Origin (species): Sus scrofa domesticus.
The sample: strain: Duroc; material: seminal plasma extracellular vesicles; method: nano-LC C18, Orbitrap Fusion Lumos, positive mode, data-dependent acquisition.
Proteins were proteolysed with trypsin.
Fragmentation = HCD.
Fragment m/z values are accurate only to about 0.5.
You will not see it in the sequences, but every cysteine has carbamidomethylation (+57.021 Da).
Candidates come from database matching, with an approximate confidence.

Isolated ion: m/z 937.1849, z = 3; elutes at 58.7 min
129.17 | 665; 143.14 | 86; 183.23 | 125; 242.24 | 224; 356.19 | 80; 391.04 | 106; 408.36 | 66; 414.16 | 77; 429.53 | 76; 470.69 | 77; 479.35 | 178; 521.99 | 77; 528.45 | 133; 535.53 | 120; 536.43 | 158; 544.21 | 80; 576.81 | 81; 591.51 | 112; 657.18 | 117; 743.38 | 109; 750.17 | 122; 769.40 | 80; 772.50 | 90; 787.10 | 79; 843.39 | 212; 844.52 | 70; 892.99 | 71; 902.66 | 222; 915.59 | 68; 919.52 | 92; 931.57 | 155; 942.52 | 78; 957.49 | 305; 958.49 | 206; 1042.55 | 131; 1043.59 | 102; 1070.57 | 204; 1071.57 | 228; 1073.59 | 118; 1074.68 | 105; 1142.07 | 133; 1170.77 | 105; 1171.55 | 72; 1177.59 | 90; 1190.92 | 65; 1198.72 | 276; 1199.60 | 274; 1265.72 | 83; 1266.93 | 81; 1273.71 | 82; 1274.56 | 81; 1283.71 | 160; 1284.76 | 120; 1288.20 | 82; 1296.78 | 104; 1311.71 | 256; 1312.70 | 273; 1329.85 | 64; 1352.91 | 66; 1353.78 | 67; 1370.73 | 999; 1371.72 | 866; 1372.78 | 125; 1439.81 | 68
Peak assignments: 143.14 a2, 414.16 b4, 479.35 b9^2, 743.38 y7, 750.17 y14^2, 769.40 b14^2, 772.50 b7, 843.39 b8, 844.52 b8 iso1, 919.52 b17^2, 931.57 prec-H2O^3, 957.49 b9, 958.49 b9 iso1, 1042.55 a10, 1070.57 b10, 1073.59 y10, 1142.07 y21^2, 1198.72 b11 or y22^2, 1273.71 y12, 1274.56 y12 iso1, 1283.71 a12, 1311.71 b12, 1352.91 b25^2, 1353.78 y13-NH3, 1370.73 y13, 1371.72 y13 iso1, 1439.81 b13
Peptide call: AVSRNPFANIQLKPTVTNDRSAPLLS, probability 0.99
Calculated mass: 2808.5246 Da; Error: +2.9 ppm; Matched intensity: 52%; Backbone bonds with an ion: 13 of 25; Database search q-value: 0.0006